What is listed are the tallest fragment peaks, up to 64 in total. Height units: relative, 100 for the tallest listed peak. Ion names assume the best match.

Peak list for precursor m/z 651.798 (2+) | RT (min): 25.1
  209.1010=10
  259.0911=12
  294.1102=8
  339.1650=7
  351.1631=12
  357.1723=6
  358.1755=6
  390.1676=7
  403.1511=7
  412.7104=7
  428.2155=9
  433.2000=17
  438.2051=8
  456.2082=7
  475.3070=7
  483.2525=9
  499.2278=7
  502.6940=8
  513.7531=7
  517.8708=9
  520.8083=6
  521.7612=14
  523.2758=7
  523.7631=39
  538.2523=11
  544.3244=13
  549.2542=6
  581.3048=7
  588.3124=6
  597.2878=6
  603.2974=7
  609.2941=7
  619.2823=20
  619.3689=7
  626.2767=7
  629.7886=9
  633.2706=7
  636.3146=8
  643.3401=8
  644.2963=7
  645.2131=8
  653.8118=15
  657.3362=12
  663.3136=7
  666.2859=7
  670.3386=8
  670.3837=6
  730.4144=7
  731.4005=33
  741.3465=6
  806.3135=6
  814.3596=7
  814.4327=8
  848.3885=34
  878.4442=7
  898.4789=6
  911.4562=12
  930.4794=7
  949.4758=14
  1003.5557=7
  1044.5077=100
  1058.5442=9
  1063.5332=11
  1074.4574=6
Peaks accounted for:
y3: 433.20
y4: 619.28
y6: 848.39
y8: 1044.51
b2: 259.09
y8-18^2+: 513.75
b5-18: 538.25
Candidate peptides: {"EEPVTQWEER": 0.90}
PTMs: none
Share of listed intensity explained: 28%
Protein match: RiboL-PSP-HEPN domain-containing protein (CCNA_01785, A0A0H3C941)
Protein positions: 145-154

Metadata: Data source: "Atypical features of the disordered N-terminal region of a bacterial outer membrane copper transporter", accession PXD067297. Sample organism: Caulobacter vibrioides NA1000. Recorded for this sample: strain: NA1000; medium: PYE. The sample was digested using trypsin. The measurements were made on timsTOF Pro.